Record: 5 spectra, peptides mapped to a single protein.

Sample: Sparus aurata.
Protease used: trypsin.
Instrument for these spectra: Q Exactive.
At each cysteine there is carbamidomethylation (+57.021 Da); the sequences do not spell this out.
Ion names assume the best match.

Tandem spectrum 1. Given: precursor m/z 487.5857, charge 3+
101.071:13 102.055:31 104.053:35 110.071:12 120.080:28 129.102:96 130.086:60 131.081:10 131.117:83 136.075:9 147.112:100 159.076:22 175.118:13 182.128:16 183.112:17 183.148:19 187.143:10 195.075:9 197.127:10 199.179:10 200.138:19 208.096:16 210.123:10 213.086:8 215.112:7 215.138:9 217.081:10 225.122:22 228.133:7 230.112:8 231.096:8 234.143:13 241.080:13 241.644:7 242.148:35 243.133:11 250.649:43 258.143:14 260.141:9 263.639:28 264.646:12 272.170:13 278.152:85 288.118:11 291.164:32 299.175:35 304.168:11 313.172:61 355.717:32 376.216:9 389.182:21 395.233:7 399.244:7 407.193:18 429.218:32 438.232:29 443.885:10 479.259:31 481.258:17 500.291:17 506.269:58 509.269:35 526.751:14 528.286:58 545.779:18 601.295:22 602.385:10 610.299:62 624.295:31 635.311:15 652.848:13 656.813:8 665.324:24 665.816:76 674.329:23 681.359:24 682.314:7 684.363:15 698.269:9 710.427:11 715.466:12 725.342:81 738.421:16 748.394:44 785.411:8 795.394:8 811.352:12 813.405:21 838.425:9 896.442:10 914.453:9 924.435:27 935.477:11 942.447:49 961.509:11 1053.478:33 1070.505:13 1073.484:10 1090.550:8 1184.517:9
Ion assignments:
101.071: immonium Q
102.055: immonium E
104.053: immonium M
129.102: y1-H2O
130.086: y1-NH3
147.112: y1
225.122: b2-NH3
242.148: b2
260.141: y2-H2O
278.152: y2
389.182: y3-H2O
395.233: y6(2+)
407.193: y3
481.258: y8(2+)
545.779: y9(2+)
601.295: y10-H2O(2+)
610.299: y10(2+)
665.324: y11-H2O(2+)
665.816: y11-NH3(2+)
674.329: y11(2+)
811.352: b7-NH3
924.435: b8-NH3
961.509: y8
1090.550: y9
ID: LQEEGDRLIEMK (near certain, 99%)

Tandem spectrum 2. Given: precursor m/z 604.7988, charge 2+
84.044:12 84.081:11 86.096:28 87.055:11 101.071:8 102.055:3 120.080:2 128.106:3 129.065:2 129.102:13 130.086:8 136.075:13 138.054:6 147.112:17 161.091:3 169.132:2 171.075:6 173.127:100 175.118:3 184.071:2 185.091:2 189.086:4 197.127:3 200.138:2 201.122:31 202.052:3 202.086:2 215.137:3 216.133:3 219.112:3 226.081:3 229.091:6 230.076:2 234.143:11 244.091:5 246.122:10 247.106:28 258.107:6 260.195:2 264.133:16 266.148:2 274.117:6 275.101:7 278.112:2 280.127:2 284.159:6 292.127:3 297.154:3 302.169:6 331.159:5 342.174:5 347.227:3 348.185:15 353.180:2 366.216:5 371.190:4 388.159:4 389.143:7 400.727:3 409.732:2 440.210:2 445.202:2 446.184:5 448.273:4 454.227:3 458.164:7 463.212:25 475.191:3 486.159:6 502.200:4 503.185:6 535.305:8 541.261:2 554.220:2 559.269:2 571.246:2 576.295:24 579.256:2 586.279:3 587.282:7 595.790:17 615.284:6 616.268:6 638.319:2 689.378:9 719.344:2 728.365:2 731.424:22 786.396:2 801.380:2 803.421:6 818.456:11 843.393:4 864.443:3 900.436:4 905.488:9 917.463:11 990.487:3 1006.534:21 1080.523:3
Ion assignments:
84.044: immonium Q-NH3
84.081: immonium K-NH3
86.096: immonium L/I
87.055: immonium N
101.071: a1
129.102: y1-H2O
130.086: y1-NH3
136.075: immonium Y
147.112: y1
216.133: y2-H2O
234.143: y2
264.133: a2
274.117: b2-H2O
275.101: b2-NH3
292.127: b2
331.159: y3-NH3
342.174: int(NNL)
348.185: y3
388.159: b3-H2O
389.143: b3-NH3
445.202: y4-H2O
446.184: y4-NH3
463.212: y4
502.200: b4-H2O
503.185: b4-NH3
559.269: y5-NH3
576.295: y5
595.790: parent-H2O(2+)
615.284: b5-H2O
616.268: b5-NH3
689.378: y6
728.365: b6-H2O
786.396: y7-NH3
803.421: y7
843.393: b7-H2O
900.436: y8-NH3
917.463: y8
1080.523: y9
ID: QYNNLLDNSK (near certain, 99%)

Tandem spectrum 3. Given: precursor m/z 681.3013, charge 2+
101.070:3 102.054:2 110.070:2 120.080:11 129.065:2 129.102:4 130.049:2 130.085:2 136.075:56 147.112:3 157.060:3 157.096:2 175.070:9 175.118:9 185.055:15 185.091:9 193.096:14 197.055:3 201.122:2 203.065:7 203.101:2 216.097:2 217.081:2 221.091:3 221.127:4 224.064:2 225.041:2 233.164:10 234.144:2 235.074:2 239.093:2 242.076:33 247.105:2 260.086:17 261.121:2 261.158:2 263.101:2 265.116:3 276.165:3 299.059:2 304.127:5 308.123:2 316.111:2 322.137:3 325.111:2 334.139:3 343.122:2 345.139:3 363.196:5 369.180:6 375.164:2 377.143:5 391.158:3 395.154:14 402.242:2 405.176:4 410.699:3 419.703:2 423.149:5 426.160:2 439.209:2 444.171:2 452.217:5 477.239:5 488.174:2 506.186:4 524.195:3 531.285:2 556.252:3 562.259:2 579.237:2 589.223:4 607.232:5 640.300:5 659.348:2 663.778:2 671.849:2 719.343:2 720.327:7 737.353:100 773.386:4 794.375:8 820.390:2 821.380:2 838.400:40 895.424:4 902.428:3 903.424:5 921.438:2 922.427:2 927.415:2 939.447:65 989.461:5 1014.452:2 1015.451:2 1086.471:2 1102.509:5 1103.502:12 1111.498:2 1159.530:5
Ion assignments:
136.075: immonium Y
175.070: a2
175.118: y1
185.055: b2-H2O
185.091: int(TT-H2O)
193.096: int(GY-CO)
203.065: b2
203.101: int(TT)
221.091: int(GY)
242.076: b3-H2O
247.105: int(YT-H2O)
260.086: b3
261.121: int(PY)
265.116: int(YT)
276.165: y2
304.127: int(GYT-H2O)
308.123: int(SGY)
322.137: int(GYT)
363.196: y3
369.180: y6(2+)
375.164: int(PYN)
395.154: a4
410.699: y7-H2O(2+)
419.703: y7(2+)
423.149: b4
477.239: y4
506.186: b5-H2O
524.195: b5
607.232: b6-H2O
640.300: y5
719.343: y6-H2O
720.327: y6-NH3
737.353: y6
820.390: y7-H2O
821.380: y7-NH3
838.400: y7
921.438: y8-H2O
922.427: y8-NH3
939.447: y8
1102.509: y9
1159.530: y10
ID: DSGYTTPYNSTR (near certain, 99%)

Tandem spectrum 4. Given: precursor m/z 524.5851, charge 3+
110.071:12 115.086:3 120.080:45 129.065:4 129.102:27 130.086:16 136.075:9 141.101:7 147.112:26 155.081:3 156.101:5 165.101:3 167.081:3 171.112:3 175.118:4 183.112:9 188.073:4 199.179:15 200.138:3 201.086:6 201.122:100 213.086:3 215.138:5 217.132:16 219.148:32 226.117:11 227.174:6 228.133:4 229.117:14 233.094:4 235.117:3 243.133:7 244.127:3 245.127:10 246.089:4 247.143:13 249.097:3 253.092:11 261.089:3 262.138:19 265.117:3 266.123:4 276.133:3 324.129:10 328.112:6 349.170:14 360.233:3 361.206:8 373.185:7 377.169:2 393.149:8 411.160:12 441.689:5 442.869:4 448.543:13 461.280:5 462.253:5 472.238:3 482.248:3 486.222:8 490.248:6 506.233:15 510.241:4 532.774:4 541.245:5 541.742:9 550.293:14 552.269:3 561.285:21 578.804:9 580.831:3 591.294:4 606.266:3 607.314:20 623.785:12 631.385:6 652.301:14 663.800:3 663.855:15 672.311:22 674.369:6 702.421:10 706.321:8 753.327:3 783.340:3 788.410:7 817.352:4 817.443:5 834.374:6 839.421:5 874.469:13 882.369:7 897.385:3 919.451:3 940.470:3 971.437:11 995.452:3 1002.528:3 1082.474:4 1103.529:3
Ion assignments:
110.071: immonium H
120.080: immonium F
129.102: y1-H2O
130.086: y1-NH3
147.112: y1
201.122: a2
229.117: b2
244.127: y2-H2O
262.138: y2
349.170: y3
373.185: int(PFQ)
448.543: y11(3+)
462.253: y4
486.222: y8(2+)
510.241: int(PFQH)
541.245: y9-H2O(2+)
541.742: y9-NH3(2+)
591.294: y5
623.785: y10(2+)
663.800: y11-NH3(2+)
672.311: y11(2+)
706.321: y6
753.327: int(PFQHQD)
817.352: y7-NH3
834.374: y7
971.437: y8
1082.474: y9-NH3
ID: DLPFQHQDEISDK (near certain, 99%)

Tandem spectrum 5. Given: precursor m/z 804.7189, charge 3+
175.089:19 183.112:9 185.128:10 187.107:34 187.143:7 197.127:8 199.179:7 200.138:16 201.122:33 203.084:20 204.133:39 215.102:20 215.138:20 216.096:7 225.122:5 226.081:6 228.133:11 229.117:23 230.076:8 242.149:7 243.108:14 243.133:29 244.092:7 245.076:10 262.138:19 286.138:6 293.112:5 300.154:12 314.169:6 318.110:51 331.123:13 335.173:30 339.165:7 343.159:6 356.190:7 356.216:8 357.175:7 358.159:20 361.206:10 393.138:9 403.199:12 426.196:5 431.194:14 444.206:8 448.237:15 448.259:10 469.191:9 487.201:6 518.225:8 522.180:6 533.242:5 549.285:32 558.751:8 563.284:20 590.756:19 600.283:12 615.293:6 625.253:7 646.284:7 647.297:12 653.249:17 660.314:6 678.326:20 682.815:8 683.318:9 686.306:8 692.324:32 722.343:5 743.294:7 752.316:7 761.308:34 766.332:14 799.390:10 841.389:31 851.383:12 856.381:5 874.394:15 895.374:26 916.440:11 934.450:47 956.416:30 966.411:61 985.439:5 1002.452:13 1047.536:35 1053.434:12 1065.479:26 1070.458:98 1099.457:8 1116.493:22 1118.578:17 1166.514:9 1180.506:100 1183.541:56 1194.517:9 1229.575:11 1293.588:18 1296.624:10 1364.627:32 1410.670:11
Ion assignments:
175.089: a2
203.084: b2
262.138: y2
300.154: int(ADL)
318.110: b3
331.123: int(SQD)
343.159: int(LND)
356.190: int(LQN)
357.175: int(QDL)
361.206: y3
393.138: int(NDY)
403.199: a4
431.194: b4
444.206: int(DLSQ)
448.237: y4
518.225: b5
522.180: int(NDYE)
549.285: y5
646.284: b6
660.314: y6-H2O
678.326: y6
743.294: b7-H2O
761.308: b7
841.389: y7
856.381: b8-H2O
874.394: b8
956.416: y8
1002.452: b9
1053.434: y9-NH3
1070.458: y9
1099.457: b10-NH3
1116.493: b10
1166.514: y10-NH3
1183.541: y10
1229.575: b11
1296.624: y11
1410.670: y12
ID: MADLSQDLQNLLNDYETSVDK (very likely, 90%)

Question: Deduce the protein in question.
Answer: Envoplakin a (evpla, A0A671YGU6).